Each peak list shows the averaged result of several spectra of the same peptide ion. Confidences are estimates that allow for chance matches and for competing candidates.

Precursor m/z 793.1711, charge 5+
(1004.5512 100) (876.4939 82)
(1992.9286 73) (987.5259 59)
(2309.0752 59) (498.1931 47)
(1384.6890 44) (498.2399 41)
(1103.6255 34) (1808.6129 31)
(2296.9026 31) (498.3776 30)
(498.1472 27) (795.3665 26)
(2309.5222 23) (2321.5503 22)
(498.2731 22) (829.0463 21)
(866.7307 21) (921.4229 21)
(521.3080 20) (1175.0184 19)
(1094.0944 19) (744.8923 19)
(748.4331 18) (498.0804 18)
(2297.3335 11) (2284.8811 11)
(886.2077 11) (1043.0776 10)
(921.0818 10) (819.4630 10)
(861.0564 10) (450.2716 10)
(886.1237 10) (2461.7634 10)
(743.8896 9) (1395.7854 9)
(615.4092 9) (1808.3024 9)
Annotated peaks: 450.2716 -> y4; 521.3080 -> y5 +A; 748.4331 -> y7 +NI; 819.4630 -> y8 +A; 876.4939 -> y9 +G; 1004.5512 -> y10 +Q; 1103.6255 -> y11 +V; 987.5259 -> y10-NH3
ID: LHHIMLDIHHAC(+57.02)VEHGGEGEQT(+79.97)NYVQGANIAGFVK, low or LHHIMLDIHHAC(+57.02)VEHGGEGEQTNY(+79.97)VQGANIAGFVK, very low
Too few site-determining ions to place the modification firmly.

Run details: The specimen is from Escherichia coli. Fragmentation mode: HCD.